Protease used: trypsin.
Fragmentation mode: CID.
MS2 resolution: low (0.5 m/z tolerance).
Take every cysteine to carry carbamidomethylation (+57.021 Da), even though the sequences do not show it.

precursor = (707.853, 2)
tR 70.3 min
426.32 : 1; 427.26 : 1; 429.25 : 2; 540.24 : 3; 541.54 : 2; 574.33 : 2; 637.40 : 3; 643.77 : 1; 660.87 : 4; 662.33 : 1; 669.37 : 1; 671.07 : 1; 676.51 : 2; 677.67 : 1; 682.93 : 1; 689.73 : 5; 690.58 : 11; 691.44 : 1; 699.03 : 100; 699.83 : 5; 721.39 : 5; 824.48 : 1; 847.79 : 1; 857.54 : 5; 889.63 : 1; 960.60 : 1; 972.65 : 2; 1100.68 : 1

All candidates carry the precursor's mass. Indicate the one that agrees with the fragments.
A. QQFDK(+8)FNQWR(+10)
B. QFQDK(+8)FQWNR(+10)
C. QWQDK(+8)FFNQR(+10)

Answer: C, QWQDK(+8)FFNQR(+10). Matching b and y ions: 1 for A, 1 for B and 8 for C.

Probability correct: 0.99
Fragment ions:
* 427.26 = y3
* 574.33 = y4
* 721.39 = y5
* 857.54 = y6
* 540.24 = b4-H2O
* 699.03 = prec-H2O 2+